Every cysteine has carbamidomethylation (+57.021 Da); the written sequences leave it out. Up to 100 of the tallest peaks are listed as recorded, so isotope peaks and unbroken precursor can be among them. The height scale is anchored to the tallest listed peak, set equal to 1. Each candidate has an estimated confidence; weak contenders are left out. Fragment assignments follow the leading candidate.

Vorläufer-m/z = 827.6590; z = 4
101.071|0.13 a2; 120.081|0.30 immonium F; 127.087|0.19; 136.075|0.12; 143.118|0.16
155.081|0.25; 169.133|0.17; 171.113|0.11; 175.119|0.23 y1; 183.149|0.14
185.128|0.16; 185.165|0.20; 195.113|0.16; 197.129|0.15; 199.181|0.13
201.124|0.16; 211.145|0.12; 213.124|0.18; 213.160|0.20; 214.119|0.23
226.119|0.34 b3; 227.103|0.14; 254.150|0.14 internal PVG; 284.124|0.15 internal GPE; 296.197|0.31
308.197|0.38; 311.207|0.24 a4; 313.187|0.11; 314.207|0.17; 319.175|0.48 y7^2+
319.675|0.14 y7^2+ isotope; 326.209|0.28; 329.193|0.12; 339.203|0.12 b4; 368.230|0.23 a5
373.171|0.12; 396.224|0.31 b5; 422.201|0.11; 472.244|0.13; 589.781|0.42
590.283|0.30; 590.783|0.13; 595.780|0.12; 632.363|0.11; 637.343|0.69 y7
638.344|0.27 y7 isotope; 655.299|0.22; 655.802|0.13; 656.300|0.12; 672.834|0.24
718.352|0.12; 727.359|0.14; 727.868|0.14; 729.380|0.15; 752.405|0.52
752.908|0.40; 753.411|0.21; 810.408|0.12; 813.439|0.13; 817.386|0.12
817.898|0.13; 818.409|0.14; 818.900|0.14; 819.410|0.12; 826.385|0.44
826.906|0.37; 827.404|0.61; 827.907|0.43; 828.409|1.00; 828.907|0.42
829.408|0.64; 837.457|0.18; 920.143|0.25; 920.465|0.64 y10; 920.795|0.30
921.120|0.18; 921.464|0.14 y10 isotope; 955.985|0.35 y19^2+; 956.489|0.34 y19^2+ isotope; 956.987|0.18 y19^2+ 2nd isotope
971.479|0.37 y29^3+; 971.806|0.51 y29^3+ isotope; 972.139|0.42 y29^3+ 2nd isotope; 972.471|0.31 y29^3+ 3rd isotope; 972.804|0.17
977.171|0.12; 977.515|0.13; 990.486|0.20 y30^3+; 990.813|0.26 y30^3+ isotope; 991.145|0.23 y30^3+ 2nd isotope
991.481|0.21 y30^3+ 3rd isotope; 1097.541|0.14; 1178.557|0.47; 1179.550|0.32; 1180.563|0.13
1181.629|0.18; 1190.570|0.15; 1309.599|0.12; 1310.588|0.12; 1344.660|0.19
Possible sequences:
1. AGPLGPGPGDGCFTLPGHREAFPVGPEPGPPGGR (probable)
Monoisotopic mass: 3306.5993 Da
Observed mass: 3306.607 Da
Order taken from the database: A1-P3, P6-L15, P16-V24, G25-E27, P28-G33

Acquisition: The sample was taken from Homo sapiens. Conditions of this sample: material: breast tumour tissue (FFPE) spiked with super-SILAC mix. Protein digestion was performed with trypsin. Fragmentation used: HCD.